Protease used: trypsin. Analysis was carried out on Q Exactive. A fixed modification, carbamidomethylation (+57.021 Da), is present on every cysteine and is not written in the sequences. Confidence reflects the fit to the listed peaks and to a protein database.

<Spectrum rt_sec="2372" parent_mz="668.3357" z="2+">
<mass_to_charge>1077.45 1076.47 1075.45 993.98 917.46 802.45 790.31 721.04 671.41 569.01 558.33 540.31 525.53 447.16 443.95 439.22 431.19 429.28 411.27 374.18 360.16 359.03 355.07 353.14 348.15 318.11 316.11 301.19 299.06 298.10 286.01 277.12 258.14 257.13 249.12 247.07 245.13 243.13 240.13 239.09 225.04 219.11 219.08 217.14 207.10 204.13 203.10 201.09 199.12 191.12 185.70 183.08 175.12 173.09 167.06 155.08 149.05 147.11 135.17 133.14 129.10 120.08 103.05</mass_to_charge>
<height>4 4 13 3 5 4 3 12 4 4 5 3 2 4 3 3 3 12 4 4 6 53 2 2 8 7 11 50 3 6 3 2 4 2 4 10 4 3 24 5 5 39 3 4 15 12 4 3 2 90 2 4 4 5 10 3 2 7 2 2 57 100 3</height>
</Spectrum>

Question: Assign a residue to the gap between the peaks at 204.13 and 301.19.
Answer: Peak-to-peak difference 97.06; matches proline (P), residue mass 97.05.

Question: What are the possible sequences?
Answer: AFEADMLEKPGK (prob. 99%)

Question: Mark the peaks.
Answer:
120.08  imm F
129.10  y1-18
147.11  y1
155.08  internal PG
173.09  internal EA-28
183.08  internal EA-18
191.12  a2
201.09  internal EA
204.13  y2
217.14  internal ML-28
219.08  internal DM-28
219.11  b2
240.13  internal EK-18
243.13  internal LE
245.13  internal ML
247.07  internal DM
249.12  internal FE-28
258.14  internal EK
277.12  internal FE
298.10  internal EAD-18
301.19  y3
316.11  internal EAD
318.11  internal ADM
348.15  b3
360.16  internal DML
374.18  internal MLE
411.27  y4-18
429.28  y4
447.16  internal EADM
540.31  y5-18
558.33  y5
671.41  y6
802.45  y7

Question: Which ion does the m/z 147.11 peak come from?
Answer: mz=147.11; ion=y1; description=the last residue (K), charge 1+

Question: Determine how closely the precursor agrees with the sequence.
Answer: By calculation the m/z is 668.3343, which means an error of +2.1 ppm.

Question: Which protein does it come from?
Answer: Alpha-mannosidase (FUT82_03790, A0AAE6ISU0, Treponema phagedenis), residues 1004 to 1015 (not unique: other genes encoding it, 1).

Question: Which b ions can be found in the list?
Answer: b2 and b3.